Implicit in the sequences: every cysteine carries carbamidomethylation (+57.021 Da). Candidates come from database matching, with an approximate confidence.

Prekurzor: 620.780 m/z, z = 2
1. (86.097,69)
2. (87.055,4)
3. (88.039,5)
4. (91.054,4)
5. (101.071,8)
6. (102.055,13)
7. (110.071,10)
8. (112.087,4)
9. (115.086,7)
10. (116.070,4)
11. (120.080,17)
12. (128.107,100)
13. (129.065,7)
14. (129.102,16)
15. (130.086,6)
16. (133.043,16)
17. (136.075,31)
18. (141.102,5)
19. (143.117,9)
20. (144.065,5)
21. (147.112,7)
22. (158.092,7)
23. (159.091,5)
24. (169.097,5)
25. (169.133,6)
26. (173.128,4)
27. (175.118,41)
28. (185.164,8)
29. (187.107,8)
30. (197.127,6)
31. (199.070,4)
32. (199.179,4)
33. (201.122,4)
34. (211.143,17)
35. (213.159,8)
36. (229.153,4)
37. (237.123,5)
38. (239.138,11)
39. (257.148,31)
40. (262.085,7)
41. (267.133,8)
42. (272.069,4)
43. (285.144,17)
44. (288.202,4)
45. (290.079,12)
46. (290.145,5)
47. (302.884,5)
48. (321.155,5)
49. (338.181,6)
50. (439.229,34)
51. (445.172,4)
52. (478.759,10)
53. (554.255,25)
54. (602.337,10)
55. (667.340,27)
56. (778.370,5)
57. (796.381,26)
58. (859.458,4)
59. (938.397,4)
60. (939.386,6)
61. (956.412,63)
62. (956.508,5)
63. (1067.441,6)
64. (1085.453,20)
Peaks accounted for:
| m/z | ion |
|---|---|
| 175.118 | y1 |
| 338.181 | y2 |
| 439.229 | y3 |
| 554.255 | y4 |
| 667.340 | y5 |
| 796.381 | y6 |
| 956.412 | y7 |
| 1085.453 | y8 |
| 285.144 | b2 |
| 445.172 | b3 |
| 158.092 | y1-NH3 |
| 321.155 | y2-NH3 |
| 778.370 | y6-H2O |
| 938.397 | y7-H2O |
| 939.386 | y7-NH3 |
| 1067.441 | y8-H2O |
| 267.133 | b2-H2O |
| 128.107 | a1 |
| 257.148 | a2 |
| 262.085 | int EC-CO |
| 272.069 | int EC-H2O |
| 290.079 | int EC |
| 86.097 | immonium L/I |
| 88.039 | immonium D |
| 102.055 | immonium E |
| 112.087 | immonium R-NH3 |
| 133.043 | immonium C(cam) |
| 136.075 | immonium Y |
Candidate peptides:
- (+42.01)-LECEIDTYR (0.75)
Neutral mass: 1239.545 Da

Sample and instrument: Organism(s): Mus musculus. Sample details: genotype: wild type; treatment: anti-MCCA antibody pull-down. Digestion of the proteins employed trypsin. Fragmentation was carried out by HCD, with Q Exactive as the instrument.